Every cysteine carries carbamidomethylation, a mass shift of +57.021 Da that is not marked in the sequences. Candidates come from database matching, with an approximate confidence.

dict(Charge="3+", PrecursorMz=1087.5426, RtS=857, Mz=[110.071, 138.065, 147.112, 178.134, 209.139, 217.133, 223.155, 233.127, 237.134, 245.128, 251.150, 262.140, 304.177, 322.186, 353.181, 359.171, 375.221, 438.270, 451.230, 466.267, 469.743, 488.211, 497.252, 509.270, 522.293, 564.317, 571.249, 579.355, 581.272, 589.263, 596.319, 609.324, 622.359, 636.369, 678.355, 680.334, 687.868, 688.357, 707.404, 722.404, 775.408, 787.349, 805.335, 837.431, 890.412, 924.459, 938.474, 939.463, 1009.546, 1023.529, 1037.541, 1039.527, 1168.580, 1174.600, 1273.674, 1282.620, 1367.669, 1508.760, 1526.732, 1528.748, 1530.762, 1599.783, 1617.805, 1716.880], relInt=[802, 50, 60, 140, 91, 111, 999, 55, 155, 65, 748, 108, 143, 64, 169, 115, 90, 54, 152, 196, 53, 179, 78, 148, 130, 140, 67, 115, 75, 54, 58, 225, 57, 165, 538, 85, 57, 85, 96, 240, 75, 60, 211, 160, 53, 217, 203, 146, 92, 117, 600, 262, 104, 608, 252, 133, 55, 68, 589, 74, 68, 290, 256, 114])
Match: HIAELNPYVHVTSSSVPFNETTDLSFLDK
Match confidence: very high, 99%
Formula: C147H222N36O48 | Explained intensity: 76% | Cleavages seen: 22 of 28 | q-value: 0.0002
Explained peaks:
223.155: a2+
110.071: immonium H
251.150: b2+
1174.600: b10+
1037.541: b9+
1526.732: y13+
678.355: b6+
1039.527: y9+
1617.805: b15-H2O+
1273.674: b11+
722.404: y6+
609.324: y5+
938.474: b8+
488.211: PFNE internal
837.431: y7+
237.134: VH internal
451.230: b4+
304.177: b3-H2O+
564.317: b5+
1282.620: y11+
522.293: y4+
359.171: PFN internal
1716.880: b16-H2O+
217.133: PF-CO internal
262.140: y2+
1168.580: y10+
1009.546: a9+
209.139: VH-CO internal
375.221: y3+
497.252: PYVH internal
775.408: b7+
1530.762: b14-H2O+
245.128: PF internal
322.186: b3+
147.112: y1+
596.319: PYVHV internal
687.868: b12++
589.263: PFNET internal
469.743: b8++

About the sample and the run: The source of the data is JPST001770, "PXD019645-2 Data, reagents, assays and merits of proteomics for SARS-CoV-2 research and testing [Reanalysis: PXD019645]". Digestion was done with trypsin. Instrument: Orbitrap Fusion Lumos.